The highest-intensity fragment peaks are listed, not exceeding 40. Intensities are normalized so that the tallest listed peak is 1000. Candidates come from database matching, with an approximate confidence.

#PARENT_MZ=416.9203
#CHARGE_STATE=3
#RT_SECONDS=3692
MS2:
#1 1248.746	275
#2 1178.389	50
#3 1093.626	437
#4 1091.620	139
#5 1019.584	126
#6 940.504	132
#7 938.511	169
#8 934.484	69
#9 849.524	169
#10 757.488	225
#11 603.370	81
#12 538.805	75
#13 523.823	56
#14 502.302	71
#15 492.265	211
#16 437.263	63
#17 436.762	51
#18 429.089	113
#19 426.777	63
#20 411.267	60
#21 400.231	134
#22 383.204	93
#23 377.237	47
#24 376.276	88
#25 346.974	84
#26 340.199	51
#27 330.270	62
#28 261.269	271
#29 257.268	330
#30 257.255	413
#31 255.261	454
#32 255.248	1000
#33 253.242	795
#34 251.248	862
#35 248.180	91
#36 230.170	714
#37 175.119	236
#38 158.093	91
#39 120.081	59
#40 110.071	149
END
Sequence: [+229.1629]-FDK[+229.1629]PGAR (99%)
Modified residues: a TMT 6/10/11-plex tag on the N-terminus and a TMT 6/10/11-plex tag on K3; Bond coverage: 5 of 6; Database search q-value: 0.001; Source protein: Sterol carrier protein 2 (A0A3Q2CYW3); Protein positions: 19-25; Protein's organism: Cyprinodon variegatus; Observed mass: 1247.739 Da; Stretches of unproven order: P4-G5
What each peak is: 175.119 y1; 400.231 y4; 757.488 y5; 436.762 y6^2; 377.237 b1; 492.265 b2; 849.524 b3; 502.302 b5^2; 158.093 y1-NH3; 383.204 y4-NH3; 1248.746 precursor; 120.081 imm F; 230.170 cleaved tag

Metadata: Organism(s): Cyprinodon variegatus. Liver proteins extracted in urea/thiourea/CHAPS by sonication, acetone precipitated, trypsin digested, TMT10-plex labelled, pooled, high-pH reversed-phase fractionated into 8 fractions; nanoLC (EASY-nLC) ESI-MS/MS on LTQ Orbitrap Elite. Conditions of this sample: run type: fraction series; material: liver; sex: male; TMT mix: 5 ethinyl estradiol 100 ng/L pools and 5 solvent control (DMSO) pools; time: 7 days exposure. Proteins were digested with trypsin. Measurements were performed with LTQ Orbitrap Elite as the instrument.